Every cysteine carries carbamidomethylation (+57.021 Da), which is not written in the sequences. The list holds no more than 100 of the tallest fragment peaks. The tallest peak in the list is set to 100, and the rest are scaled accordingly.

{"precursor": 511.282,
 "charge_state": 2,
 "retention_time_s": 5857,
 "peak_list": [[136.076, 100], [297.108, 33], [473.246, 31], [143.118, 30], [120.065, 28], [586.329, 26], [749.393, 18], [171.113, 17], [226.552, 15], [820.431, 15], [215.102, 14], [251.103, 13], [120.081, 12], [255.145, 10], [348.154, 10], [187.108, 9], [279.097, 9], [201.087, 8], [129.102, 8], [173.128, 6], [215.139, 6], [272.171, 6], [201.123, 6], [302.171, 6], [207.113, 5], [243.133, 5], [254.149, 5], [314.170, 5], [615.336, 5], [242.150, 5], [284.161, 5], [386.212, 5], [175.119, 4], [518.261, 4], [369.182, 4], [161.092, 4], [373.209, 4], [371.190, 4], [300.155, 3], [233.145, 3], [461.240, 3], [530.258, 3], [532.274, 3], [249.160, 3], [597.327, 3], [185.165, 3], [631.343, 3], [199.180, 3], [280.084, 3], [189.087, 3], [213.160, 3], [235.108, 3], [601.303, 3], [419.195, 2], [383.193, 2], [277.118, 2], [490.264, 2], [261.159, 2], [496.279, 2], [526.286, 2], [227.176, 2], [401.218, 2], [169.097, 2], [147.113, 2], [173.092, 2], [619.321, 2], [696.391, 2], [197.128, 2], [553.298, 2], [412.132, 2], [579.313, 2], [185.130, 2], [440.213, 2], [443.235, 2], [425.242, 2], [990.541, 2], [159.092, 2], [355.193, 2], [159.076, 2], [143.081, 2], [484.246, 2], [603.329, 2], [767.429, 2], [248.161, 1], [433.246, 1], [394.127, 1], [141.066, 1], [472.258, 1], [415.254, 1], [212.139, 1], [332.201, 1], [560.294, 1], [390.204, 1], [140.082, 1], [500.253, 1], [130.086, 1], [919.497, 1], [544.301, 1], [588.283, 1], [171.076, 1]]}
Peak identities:
120.065,y1
171.113,b2
242.150,b3
371.190,b4
518.261,b5
631.343,b6
215.139,y2-H2O
302.171,y3-H2O
373.209,y4-H2O
500.253,b5-H2O
143.118,a2
490.264,a5
120.081,F immonium
Proposed peptide: AVAEFIASLT
Chance of being right: 99%
Modified residues: none
Formula: C47H76N10O15
Calculated monoisotopic mass: 1020.5492 Da
Share of listed intensity explained: 19%
Cleavages seen: 6 of 9
Protein match: Phosphoglycerate kinase (pgk, H9UA74)
Precursor neutral mass: 1020.549 Da
Peptide ends: one end was not made by the enzyme
Residues the ladder does not order: A1-V2, A7-L9

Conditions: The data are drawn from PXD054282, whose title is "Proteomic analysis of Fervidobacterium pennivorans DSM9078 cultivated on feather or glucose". The sample was prepared from Fervidobacterium pennivorans DSM 9078. Sample conditions: strain: DSM 9078; genome: CP003260. Proteins were digested with trypsin. Measurements were performed with Orbitrap Exploris 480 as the instrument.